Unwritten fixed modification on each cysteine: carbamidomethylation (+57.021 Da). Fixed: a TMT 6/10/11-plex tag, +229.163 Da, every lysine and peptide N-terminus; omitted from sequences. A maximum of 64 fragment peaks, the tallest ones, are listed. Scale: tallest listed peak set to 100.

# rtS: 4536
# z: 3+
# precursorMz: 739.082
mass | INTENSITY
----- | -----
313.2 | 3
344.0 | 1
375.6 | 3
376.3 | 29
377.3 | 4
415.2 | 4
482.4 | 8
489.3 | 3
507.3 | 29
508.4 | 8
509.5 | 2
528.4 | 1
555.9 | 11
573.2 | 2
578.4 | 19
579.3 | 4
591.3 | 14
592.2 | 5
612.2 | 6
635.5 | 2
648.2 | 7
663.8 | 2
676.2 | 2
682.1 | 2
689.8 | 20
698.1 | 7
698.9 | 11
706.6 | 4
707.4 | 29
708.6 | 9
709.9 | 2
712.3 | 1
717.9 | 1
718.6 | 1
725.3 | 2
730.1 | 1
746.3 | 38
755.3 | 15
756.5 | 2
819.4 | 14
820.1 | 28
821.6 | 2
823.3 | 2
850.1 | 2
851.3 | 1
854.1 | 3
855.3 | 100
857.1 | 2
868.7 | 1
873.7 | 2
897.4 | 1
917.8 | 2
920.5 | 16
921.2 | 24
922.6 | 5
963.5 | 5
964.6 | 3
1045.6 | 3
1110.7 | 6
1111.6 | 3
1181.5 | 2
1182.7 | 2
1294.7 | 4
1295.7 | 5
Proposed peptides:
1. TYMGPALFAITIEAMK	near certain, 99%
Modifications: only the fixed ones; Backbone bonds with an ion: 8 of 15; From protein: Importin subunit beta-1 (KPNB1, Q14974); Position in protein: 254-269; Protein's organism: Homo sapiens; Measured neutral mass: 2214.224 Da; Specificity: one end was not made by the enzyme; Order not fixed by the main ion series: T1-L7, T11-I12
Labelled peaks: b14^2 (855.3), b12-H2O^2 (746.3), y2 (507.3), y4 (707.4), y1 (376.3), y3 (578.4), b15^2 (920.5), b12^2 (755.3), b13^2 (819.4), b9^2 (591.3), b8^2 (555.9), y4 iso1 (708.6), y2 iso1 (508.4), b8 (1110.7), b7 (963.5), b10 (1294.7), y1 iso1 (377.3), y3 iso1 (579.3), b7 iso1 (964.6), y2-H2O (489.3), b8 iso1 (1111.6)

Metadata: Sample organism: Homo sapiens. The sample: material: cell line lysate. Cleavage enzyme: trypsin. Instrument: Orbitrap Fusion; fragmentation: CID. Fragment m/z values are accurate only to about 0.5.